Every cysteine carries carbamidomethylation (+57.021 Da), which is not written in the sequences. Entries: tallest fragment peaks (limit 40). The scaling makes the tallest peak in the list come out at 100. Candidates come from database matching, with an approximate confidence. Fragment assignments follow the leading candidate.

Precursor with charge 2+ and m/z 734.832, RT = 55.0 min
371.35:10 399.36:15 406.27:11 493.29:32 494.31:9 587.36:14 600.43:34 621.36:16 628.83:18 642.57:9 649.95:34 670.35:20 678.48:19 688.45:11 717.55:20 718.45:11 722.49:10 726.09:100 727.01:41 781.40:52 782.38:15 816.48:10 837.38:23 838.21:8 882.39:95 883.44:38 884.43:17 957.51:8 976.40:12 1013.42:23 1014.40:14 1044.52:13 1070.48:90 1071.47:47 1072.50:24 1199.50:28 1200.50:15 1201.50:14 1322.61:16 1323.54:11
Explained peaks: 371.35 a4, 399.36 b4, 406.27 y3, 493.29 y4, 494.31 y4 isotope, 587.36 b6, 600.43 y10^2+, 621.36 y5, 649.95 y11^2+, 670.35 b7-H2O, 678.48 y12^2+, 688.45 b7, 726.09 precursor-H2O^2+, 781.40 y6, 782.38 y6 isotope, 882.39 y7, 883.44 y7 isotope, 976.40 b9, 1013.42 y8, 1014.40 y8 isotope, 1070.48 y9, 1071.47 y9 isotope, 1199.50 y10, 1200.50 y10 isotope, 1322.61 b12, 1323.54 b12 isotope
Best candidate: IGVEGMTCQSCVK (0.99)
Mods: only the fixed ones; Elemental formula: C58H101N17O21S3; Calculated monoisotopic mass: 1467.6520 Da; Share of listed intensity explained: 78%; Backbone bonds with an ion: 11 of 12; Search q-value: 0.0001; Measured neutral mass: 1467.649 Da; Order not fixed by the main ion series: C11-V12

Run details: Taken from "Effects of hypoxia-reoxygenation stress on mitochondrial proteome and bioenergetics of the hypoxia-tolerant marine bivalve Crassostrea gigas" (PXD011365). The sample under study is from Magallana gigas. The protease used was trypsin. These are CID spectra. The fragment scans are low resolution (about ±0.5 m/z).